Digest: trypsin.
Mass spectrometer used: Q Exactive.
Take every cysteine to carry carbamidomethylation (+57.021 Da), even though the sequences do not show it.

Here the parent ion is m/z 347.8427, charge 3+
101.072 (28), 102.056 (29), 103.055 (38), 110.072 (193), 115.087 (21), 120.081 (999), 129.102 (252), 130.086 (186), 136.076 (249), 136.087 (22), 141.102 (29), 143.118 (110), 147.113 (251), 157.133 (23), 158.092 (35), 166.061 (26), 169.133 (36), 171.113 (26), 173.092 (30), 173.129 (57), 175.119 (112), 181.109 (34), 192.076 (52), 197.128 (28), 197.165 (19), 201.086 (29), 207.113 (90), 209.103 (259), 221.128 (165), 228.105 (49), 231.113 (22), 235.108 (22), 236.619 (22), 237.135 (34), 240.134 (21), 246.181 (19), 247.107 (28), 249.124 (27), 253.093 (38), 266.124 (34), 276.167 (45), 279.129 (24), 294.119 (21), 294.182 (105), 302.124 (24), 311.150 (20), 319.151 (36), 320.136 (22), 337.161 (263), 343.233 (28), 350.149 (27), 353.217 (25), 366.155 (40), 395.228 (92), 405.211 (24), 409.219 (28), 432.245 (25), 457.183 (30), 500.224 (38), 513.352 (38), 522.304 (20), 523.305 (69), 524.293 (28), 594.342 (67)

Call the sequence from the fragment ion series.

For the precursor at m/z 347.8427 in charge state 3+, the neutral mass is 1040.506 Da.

y series read C-terminus first; origin at water plus a proton (19.018):
y1 147.113: +128.095 = K
y2 294.182: +147.069 = F
y3 395.228: +101.046 = T
Subtract the last y ion from the whole peptide (MH+): 646.29 = a gap (residues unknown)

Beginning at a proton (1.007), read the b ions from the N-terminus:
b2 209.103: +208.096 = a gap, perhaps A + H
b3 337.161: +128.058 = Q
b4 500.224: +163.063 = Y

The complement of y 395.228 lies 147.07 from b 500.224: F

Result: [208.096 Da]QYFTFK, incomplete where a mass is shown.

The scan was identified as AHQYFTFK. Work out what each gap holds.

AH weighs 208.096, for the gap of 208.096.
The peptide's calculated mass is 1040.508 Da.

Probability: 99%
Annotation: 147.113 -> y1; 294.182 -> y2; 395.228 -> y3; 209.103 -> b2; 337.161 -> b3; 500.224 -> b4; 129.102 -> y1-H2O; 130.086 -> y1-NH3; 319.151 -> b3-H2O; 320.136 -> b3-NH3; 181.109 -> a2; 221.128 -> internal FT-CO; 231.113 -> internal FT-H2O; 249.124 -> internal FT; 266.124 -> internal HQ; 101.072 -> immonium Q; 110.072 -> immonium H; 120.081 -> immonium F; 136.076 -> immonium Y